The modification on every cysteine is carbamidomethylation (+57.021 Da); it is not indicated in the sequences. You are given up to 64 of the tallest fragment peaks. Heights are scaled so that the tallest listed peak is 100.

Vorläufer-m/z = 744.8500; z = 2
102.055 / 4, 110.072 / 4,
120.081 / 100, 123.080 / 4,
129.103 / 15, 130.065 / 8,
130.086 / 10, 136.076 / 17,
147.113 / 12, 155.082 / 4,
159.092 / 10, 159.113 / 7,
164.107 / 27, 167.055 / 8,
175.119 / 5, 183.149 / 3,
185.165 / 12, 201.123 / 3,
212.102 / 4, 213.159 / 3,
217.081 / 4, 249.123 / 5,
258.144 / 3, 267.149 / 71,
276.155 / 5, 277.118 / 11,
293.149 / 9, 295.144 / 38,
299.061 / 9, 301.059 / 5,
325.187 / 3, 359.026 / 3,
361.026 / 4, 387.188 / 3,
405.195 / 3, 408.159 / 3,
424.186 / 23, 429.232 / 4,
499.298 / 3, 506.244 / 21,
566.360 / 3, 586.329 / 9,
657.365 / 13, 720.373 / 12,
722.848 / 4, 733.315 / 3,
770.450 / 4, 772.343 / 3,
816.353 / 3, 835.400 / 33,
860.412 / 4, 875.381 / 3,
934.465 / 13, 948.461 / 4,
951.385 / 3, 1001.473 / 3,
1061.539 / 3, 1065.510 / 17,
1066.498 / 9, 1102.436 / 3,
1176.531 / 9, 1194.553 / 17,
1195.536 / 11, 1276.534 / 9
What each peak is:
147.113 → y1+
276.155 → y2+
405.195 → y3+
506.244 → y4+
720.373 → y6+
835.400 → y7+
934.465 → y8+
1065.510 → y9+
1194.553 → y10+
295.144 → b2+
424.186 → b3+
129.103 → y1-H2O+
130.086 → y1-NH3+
258.144 → y2-H2O+
387.188 → y3-H2O+
1176.531 → y10-H2O+
1066.498 → b9-H2O+
1195.536 → b10-H2O+
267.149 → a2+
217.081 → int(N[Deamidated]T)
249.123 → int(FE-CO)
277.118 → int(FE)
408.159 → int(FEM)
429.232 → int(VN[Deamidated]TI)
102.055 → E immonium
120.081 → F immonium
Interpretation: FFEMVN[Deamidated]TITEEK
Assignment confidence: high
Runners-up: none close
Error: +0.0 ppm
Share of listed intensity explained: 67%
Protein: Mitogen-activated protein kinase kinase kinase 5 (MAP3K5, Q99683)
Organism: Homo sapiens
Observed mass: 1487.685 Da
Stretches of unproven order: T7-I8

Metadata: The sample comes from Homo sapiens. Enzyme used for proteolysis: trypsin. Note that fragmentation was by HCD.